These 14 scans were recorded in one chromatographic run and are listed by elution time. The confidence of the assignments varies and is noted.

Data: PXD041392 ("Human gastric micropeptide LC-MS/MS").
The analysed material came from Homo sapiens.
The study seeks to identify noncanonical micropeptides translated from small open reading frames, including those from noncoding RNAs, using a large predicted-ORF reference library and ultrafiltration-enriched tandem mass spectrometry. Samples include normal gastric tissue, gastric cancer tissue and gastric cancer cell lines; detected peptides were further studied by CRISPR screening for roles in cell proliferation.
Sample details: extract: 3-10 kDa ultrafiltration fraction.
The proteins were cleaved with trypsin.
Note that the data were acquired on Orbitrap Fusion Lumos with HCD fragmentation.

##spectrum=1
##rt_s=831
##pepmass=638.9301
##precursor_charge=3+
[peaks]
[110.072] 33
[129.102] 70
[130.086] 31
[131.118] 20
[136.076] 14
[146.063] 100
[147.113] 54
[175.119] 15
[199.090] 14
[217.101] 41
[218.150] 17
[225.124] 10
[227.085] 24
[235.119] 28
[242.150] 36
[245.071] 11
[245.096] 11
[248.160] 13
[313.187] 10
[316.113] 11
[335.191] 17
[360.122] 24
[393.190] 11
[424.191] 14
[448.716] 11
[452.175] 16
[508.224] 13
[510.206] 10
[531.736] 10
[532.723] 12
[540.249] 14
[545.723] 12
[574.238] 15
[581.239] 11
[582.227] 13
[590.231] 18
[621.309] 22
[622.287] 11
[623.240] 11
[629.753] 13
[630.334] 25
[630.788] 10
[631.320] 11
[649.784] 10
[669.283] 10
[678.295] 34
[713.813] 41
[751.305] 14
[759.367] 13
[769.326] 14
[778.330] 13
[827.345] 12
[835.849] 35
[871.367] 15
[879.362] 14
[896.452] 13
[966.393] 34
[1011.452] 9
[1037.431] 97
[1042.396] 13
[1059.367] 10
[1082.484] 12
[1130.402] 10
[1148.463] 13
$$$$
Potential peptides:
#1 (+26.02)-M(+15.99)ADEAGSEADHEGTHSTK	90%
Calculated monoisotopic mass: 1913.7697 Da; Precursor mass error: -0.7 ppm; Bond coverage: 13 of 17; From protein: Fibrinogen alpha chain (FGA, P02671); Protein's organism: Homo sapiens
Ions assigned: {"Imm-H": 110.072, "y1-H2O": 129.102, "y1-NH3": 130.086, "a1": 146.063, "y1": 147.113, "a2": 217.101, "b2-H2O": 227.085, "b2": 245.096, "y2": 248.160, "internal ADE": 316.113, "y3": 335.191, "b3": 360.122, "y8++": 448.716, "y12++": 649.784, "y13-H2O++": 669.283, "y13++": 678.295, "y14++": 713.813, "y7": 759.367, "y15-H2O++": 769.326, "y15++": 778.330, "y16++": 835.849, "y17++": 871.367, "y9": 1011.452, "y10": 1082.484}

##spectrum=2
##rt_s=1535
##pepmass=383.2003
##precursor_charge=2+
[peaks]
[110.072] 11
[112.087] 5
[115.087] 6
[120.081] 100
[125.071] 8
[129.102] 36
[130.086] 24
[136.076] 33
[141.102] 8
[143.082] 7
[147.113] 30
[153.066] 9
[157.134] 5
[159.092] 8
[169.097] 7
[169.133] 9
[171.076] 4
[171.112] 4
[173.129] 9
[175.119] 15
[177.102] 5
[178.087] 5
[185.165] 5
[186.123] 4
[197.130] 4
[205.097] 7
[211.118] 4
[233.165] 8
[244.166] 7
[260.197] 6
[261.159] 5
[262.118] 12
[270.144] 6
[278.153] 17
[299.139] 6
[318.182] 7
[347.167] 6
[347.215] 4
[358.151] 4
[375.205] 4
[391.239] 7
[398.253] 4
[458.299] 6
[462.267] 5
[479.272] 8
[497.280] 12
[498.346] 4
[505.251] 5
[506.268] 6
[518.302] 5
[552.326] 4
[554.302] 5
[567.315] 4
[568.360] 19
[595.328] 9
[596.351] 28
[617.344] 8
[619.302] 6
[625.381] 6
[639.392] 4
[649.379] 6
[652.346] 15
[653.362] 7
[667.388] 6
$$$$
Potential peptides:
#1 (+42.01)-AGGFLMK	85%
Calculated monoisotopic mass: 764.3891 Da; Precursor mass error: -4.0 ppm; Bond coverage: 5 of 6; From protein: Phosphoglycerate kinase 1 (PGK1, P00558); Protein's organism: Homo sapiens
Ions assigned: {"Imm-F": 120.081, "y1-H2O": 129.102, "y1-NH3": 130.086, "a2": 143.082, "y1": 147.113, "b2-H2O": 153.066, "b2": 171.076, "internal GGF": 262.118, "y2": 278.153, "internal GFL": 318.182, "internal GGFL": 375.205, "y3": 391.239, "y5": 595.328, "y6": 652.346}

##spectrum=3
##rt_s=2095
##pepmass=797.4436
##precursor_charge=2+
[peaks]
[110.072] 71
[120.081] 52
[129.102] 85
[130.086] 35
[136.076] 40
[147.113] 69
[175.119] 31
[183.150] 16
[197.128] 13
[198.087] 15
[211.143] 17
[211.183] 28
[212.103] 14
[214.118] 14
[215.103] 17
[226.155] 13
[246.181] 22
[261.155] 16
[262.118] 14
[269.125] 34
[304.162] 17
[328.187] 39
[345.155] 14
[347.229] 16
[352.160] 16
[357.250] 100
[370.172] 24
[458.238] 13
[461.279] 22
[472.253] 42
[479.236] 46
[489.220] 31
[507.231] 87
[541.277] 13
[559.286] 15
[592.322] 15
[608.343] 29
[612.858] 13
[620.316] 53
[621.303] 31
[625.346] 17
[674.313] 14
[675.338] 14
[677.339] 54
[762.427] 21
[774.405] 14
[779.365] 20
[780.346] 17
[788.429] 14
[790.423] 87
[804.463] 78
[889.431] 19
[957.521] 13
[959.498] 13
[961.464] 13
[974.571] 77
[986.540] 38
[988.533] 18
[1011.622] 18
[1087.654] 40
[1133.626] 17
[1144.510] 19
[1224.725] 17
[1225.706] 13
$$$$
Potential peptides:
#1 (+26.02)-GGQTHLGLPVFNTVK	80%
Ions assigned: {"Imm-H": 110.072, "Imm-F": 120.081, "y1-H2O": 129.102, "y1-NH3": 130.086, "y1": 147.113, "internal LP-CO": 183.150, "internal PV": 197.128, "internal LP": 211.143, "y2": 246.181, "internal FN": 262.118, "b3": 269.125, "y3": 347.229, "b4-H2O": 352.160, "b4": 370.172, "internal PVFN": 458.238, "a5": 479.236, "b5-H2O": 489.220, "b5": 507.231, "internal PVFNT": 559.286, "a6": 592.322, "y5": 608.343, "y11++": 612.858, "b6": 620.316, "b7": 677.339, "a8": 762.427, "precursor-H2O++": 788.429, "b8": 790.423, "y7": 804.463, "y9": 974.571, "b10": 986.540, "y10": 1087.654, "y11": 1224.725}

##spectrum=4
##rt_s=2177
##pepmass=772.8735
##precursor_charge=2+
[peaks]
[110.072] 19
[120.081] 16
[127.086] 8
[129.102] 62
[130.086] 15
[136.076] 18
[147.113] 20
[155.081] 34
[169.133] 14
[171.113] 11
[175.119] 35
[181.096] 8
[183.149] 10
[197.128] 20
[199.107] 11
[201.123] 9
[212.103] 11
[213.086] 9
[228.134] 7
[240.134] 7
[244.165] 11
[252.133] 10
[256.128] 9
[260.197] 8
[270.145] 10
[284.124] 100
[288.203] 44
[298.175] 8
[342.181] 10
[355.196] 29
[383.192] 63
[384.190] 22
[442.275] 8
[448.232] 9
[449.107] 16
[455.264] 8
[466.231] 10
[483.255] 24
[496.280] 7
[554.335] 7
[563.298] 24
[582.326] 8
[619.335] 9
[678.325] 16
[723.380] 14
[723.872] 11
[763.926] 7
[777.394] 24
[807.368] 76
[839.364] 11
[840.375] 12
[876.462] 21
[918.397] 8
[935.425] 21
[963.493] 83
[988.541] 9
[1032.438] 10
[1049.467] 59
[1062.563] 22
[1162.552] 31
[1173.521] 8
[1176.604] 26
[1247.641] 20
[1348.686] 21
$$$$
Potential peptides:
#1 (+26.02)-AGEVINQPMMMAAR	85%
Calculated monoisotopic mass: 1543.7309 Da; Precursor mass error: +1.0 ppm; Bond coverage: 8 of 13; From protein: Vinculin (VCL, P18206); Protein's organism: Homo sapiens
Ions assigned: {"a2": 127.086, "b2": 155.081, "y1": 175.119, "a3": 256.128, "b3": 284.124, "a4": 355.196, "b4": 383.192, "y4": 448.232, "internal VINQ": 455.264, "b5": 496.280, "y7": 807.368, "y8-NH3": 918.397, "y8": 935.425, "y9-NH3": 1032.438, "y9": 1049.467, "y10": 1162.552}

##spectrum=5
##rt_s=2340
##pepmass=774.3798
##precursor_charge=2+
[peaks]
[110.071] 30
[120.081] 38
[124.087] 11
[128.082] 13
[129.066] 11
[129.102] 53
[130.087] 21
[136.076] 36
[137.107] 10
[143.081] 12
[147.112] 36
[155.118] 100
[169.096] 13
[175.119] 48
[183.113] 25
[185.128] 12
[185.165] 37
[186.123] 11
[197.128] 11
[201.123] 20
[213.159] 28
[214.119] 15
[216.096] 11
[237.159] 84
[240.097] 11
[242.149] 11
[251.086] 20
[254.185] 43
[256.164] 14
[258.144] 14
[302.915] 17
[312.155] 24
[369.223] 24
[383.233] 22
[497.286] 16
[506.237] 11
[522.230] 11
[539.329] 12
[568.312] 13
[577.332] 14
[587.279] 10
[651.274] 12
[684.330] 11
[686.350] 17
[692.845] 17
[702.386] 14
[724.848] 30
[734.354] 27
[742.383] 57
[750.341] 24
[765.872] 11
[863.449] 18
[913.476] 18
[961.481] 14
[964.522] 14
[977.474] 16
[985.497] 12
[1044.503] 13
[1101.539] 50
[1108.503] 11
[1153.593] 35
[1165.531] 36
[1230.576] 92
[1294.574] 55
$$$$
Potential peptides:
#1 (+26.02)-VKEGMNIVEAM(+15.99)ER	80%
#2 (+26.02)-VKEGM(+15.99)NIVEAMER	10%
From protein: Peptidyl-prolyl cis-trans isomerase A (PPIA, P62937); Protein's organism: Homo sapiens
Ions assigned for the first candidate: {"y1": 175.119, "b2-NH3": 237.159, "b2": 254.185, "b3": 383.233, "y4": 522.230, "y5-CH4SO": 587.279, "y5": 651.274, "y6-CH4SO": 686.350, "precursor-CH4SO++": 742.383, "y6": 750.341, "precursor-NH3++": 765.872, "y8-CH4SO": 913.476, "y8": 977.474, "y10-CH4SO": 1101.539, "y9": 1108.503, "y10": 1165.531, "y11-CH4SO": 1230.576, "y11": 1294.574}

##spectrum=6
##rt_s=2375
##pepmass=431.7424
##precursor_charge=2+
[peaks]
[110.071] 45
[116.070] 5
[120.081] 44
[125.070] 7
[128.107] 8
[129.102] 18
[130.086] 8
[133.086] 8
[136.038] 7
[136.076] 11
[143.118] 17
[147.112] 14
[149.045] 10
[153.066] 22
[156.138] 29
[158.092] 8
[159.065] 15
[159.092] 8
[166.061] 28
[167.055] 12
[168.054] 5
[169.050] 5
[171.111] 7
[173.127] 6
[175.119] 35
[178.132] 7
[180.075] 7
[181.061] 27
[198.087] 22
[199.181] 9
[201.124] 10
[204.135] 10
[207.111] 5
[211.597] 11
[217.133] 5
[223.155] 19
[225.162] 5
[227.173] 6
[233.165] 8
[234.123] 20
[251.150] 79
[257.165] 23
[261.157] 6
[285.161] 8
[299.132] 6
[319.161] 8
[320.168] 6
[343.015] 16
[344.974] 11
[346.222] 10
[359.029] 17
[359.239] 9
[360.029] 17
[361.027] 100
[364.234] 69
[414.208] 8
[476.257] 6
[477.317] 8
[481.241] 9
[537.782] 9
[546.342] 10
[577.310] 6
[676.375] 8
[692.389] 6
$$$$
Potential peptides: unassigned

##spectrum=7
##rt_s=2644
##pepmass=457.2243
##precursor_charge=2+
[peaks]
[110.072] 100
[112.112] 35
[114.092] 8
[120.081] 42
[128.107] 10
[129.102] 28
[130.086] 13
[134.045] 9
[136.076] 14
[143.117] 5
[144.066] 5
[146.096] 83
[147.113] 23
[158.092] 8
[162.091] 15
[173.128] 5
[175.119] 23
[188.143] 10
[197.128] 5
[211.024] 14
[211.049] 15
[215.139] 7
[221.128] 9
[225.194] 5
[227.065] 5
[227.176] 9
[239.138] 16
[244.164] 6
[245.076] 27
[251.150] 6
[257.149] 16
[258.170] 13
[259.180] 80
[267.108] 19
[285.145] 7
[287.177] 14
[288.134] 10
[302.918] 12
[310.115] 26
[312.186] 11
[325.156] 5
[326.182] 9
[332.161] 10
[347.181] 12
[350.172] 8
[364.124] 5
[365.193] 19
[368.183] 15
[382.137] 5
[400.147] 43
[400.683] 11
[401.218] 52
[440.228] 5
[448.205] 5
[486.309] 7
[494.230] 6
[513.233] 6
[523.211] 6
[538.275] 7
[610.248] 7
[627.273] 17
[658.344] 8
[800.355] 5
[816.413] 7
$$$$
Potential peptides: not identified

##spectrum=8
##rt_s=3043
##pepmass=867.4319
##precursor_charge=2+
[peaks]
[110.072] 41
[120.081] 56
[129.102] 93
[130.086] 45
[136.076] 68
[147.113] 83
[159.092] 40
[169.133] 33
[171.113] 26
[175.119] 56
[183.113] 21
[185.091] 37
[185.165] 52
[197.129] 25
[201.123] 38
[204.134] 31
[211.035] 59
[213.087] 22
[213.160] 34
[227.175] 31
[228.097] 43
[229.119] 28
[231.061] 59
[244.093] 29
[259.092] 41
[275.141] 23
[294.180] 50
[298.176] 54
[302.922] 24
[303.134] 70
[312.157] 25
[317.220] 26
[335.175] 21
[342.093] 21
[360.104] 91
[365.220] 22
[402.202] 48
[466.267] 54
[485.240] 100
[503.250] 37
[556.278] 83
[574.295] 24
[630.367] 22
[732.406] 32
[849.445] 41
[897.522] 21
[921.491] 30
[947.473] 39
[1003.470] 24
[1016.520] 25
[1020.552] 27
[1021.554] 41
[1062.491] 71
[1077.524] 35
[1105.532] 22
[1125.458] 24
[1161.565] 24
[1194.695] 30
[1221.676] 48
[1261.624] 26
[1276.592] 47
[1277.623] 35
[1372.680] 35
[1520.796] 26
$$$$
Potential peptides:
#1 GTSVQNMFHWTQAVK	70%
Ions assigned: {"Imm-H": 110.072, "Imm-F": 120.081, "y1-H2O": 129.102, "y1-NH3": 130.086, "y1": 147.113, "Imm-W": 159.092, "b3-H2O": 228.097, "y3": 317.220, "y9++": 574.295, "y6": 732.406, "y8": 1016.520, "y10": 1261.624}

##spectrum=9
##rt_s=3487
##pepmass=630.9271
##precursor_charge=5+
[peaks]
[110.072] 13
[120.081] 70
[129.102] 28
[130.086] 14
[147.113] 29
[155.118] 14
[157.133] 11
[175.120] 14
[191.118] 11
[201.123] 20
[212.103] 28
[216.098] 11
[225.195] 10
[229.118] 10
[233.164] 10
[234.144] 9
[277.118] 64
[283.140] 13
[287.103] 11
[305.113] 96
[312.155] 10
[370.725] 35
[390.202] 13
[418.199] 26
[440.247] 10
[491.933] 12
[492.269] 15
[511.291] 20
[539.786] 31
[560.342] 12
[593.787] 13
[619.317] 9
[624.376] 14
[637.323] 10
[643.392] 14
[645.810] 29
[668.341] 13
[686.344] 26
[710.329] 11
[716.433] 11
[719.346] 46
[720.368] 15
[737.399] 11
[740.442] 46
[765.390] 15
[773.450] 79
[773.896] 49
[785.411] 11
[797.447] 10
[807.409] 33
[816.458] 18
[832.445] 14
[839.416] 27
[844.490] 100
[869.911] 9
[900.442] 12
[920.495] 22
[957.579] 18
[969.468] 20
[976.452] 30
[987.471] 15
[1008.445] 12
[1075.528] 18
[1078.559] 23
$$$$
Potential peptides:
#1 (+26.02)-KVADALTNAVAHVDDMPNALSALSDLHAHK	35%
Ions assigned: {"Imm-H": 110.072, "y1-H2O": 129.102, "y1-NH3": 130.086, "y1": 147.113, "b1": 155.118, "internal PNA": 283.140, "b4": 440.247, "y14+++": 491.933, "y4": 492.269, "b5": 511.291, "y10++": 539.786, "b6": 624.376, "y6": 720.368, "y14++": 737.399, "b15-NH3++": 765.390, "b15++": 773.896, "y7": 807.409, "b16++": 839.416, "y8": 920.495, "y10": 1078.559}

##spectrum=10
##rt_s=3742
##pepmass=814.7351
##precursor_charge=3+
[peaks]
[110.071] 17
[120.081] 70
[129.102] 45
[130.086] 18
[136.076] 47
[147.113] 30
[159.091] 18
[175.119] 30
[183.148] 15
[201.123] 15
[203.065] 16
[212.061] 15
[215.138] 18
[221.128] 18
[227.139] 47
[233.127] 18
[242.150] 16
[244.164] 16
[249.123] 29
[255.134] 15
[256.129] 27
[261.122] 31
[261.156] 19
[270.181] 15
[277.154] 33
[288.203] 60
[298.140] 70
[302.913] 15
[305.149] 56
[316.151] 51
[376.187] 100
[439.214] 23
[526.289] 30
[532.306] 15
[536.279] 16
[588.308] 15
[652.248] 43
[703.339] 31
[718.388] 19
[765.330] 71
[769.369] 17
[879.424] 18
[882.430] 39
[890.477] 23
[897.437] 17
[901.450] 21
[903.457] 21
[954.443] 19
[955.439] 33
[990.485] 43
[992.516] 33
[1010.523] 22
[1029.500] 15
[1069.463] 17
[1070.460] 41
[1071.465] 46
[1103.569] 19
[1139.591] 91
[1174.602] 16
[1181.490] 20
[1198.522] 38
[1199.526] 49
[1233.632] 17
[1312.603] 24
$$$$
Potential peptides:
#1 (+26.02)-MDHQNIPPLNNLQWYIYEK	40%
Ions assigned: {"Imm-H": 110.071, "y1-H2O": 129.102, "y1-NH3": 130.086, "Imm-Y": 136.076, "y1": 147.113, "Imm-W": 159.091, "y3": 439.214, "b5": 652.248, "b6": 765.330, "y6": 901.450, "y7": 1029.500}

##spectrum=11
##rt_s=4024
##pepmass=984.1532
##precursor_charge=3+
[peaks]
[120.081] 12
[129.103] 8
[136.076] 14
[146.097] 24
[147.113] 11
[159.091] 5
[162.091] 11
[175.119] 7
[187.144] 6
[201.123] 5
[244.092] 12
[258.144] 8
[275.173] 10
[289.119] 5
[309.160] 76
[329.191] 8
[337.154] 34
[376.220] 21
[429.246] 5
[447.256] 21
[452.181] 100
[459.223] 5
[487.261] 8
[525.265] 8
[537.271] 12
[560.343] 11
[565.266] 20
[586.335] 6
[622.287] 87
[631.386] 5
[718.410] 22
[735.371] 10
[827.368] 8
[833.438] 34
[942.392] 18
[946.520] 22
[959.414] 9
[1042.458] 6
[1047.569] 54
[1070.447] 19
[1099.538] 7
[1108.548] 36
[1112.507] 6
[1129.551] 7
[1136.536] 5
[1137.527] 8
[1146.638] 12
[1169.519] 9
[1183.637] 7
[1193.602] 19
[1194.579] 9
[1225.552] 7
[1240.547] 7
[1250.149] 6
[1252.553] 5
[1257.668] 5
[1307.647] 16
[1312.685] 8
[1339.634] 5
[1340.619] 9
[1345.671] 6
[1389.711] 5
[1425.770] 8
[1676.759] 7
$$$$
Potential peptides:
#1 (+26.02)-YFDLGLPNRDQTDDQVTIDSALATQK	90%
Calculated monoisotopic mass: 2949.4356 Da; Precursor mass error: +0.7 ppm; Bond coverage: 19 of 25; From protein: Isocitrate dehydrogenase [NADP], mitochondrial (IDH2, P48735); Protein's organism: Homo sapiens
Ions assigned: {"Imm-F": 120.081, "y1-H2O": 129.103, "Imm-Y": 136.076, "y1": 147.113, "a1": 162.091, "internal VT": 201.123, "internal DQ": 244.092, "y2-NH3": 258.144, "y2": 275.173, "a2": 309.160, "b2": 337.154, "y3": 376.220, "y4-H2O": 429.246, "y4": 447.256, "b3": 452.181, "a4": 537.271, "y5": 560.343, "b4": 565.266, "b5": 622.287, "y6": 631.386, "y7": 718.410, "b6": 735.371, "y8": 833.438, "y9": 946.520, "y10": 1047.569, "y20-H2O++": 1099.538, "y20++": 1108.548, "y11": 1146.638, "y22++": 1193.602, "y23++": 1250.149, "y12-NH3": 1257.668, "y24++": 1307.647, "b11": 1345.671, "y13": 1389.711, "b14": 1676.759}

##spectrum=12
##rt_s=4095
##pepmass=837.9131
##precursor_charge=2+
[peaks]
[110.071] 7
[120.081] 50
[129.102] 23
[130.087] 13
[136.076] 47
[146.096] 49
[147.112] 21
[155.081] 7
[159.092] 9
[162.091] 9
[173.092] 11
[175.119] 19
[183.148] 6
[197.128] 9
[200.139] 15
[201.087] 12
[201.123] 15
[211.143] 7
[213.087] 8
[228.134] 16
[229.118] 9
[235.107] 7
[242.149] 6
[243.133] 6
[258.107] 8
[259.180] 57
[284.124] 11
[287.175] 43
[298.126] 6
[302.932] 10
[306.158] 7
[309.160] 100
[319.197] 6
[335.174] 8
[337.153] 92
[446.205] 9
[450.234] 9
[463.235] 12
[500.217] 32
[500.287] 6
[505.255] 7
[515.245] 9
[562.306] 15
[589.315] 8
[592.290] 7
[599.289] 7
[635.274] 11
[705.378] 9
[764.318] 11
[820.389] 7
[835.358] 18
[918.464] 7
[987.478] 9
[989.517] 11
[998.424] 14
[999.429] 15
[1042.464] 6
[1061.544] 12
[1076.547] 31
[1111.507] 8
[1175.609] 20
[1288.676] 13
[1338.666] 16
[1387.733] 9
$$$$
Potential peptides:
#1 (+26.02)-YFYVSAEQVVQGMK	80%
Ions assigned: {"Imm-F": 120.081, "y1-H2O": 129.102, "y1-NH3": 130.087, "Imm-Y": 136.076, "y1": 147.112, "a1": 162.091, "internal AE-CO": 173.092, "internal QV-CO": 200.139, "internal AE": 201.087, "internal QV": 228.134, "internal EQ": 258.107, "a2": 309.160, "y3": 335.174, "b2": 337.153, "y4-NH3": 446.205, "y4": 463.235, "b3": 500.217, "y5": 562.306, "b4": 599.289, "y8": 918.464, "y9": 989.517, "y10": 1076.547, "y11": 1175.609, "y12": 1338.666}

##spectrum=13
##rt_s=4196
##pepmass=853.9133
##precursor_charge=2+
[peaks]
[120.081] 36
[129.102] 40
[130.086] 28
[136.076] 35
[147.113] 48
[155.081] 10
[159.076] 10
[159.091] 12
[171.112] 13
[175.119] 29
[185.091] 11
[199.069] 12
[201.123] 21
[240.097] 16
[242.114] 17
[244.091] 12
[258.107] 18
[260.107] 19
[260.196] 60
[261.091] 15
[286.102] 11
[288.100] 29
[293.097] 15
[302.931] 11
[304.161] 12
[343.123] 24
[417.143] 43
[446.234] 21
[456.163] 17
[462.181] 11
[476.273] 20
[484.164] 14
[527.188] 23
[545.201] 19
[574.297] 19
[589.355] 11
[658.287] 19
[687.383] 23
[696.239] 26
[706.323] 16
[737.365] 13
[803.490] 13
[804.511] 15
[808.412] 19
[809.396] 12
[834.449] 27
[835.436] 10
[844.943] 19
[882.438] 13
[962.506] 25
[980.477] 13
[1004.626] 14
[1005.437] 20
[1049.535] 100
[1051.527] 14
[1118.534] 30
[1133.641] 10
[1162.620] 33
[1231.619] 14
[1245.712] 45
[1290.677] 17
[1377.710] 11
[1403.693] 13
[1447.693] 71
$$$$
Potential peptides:
#1 (+27.99)-QMEQISQFLQAAER	90%
Calculated monoisotopic mass: 1705.8094 Da; Precursor mass error: +1.6 ppm; Bond coverage: 11 of 13; From protein: Transgelin-2 (TAGLN2, P37802); Protein's organism: Homo sapiens
Ions assigned: {"Imm-F": 120.081, "y1": 175.119, "a2": 260.107, "b2": 288.100, "y2": 304.161, "b3": 417.143, "y4": 446.234, "b4-H2O": 527.188, "b4": 545.201, "y5": 574.297, "b5": 658.287, "y6": 687.383, "y7": 834.449, "y8": 962.506, "y9": 1049.535, "y10": 1162.620, "y11": 1290.677}

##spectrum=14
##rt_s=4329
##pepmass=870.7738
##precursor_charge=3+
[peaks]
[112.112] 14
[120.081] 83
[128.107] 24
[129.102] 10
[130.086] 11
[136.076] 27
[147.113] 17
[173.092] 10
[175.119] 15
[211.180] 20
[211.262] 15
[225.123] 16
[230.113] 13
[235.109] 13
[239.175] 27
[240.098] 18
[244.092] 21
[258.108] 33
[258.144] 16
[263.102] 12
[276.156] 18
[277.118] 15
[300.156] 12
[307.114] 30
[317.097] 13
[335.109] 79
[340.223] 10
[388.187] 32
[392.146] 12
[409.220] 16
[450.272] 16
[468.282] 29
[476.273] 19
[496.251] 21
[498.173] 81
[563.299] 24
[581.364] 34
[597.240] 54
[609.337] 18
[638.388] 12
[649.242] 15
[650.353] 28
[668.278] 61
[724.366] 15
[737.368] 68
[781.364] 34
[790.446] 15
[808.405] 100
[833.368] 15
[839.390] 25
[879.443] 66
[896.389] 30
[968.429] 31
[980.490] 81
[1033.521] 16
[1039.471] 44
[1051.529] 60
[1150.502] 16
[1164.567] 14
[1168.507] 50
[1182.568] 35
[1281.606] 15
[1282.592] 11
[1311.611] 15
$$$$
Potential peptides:
#1 (+26.02)-VLTQIGTSIQDFIEAEDDLSSFR	85%
Calculated monoisotopic mass: 2609.2861 Da; Precursor mass error: +5.2 ppm; Bond coverage: 15 of 22; From protein: Periostin (POSTN, Q15063); Protein's organism: Homo sapiens
Ions assigned: {"Imm-F": 120.081, "y1": 175.119, "a2": 211.180, "b2": 239.175, "b3": 340.223, "y3": 409.220, "b4-H2O": 450.272, "b4": 468.282, "y4": 496.251, "b5": 581.364, "y5": 609.337, "b6": 638.388, "y6": 724.366, "y7": 839.390, "y8": 968.429, "y9": 1039.471, "y10-H2O": 1150.502, "y10": 1168.507, "y11": 1281.606}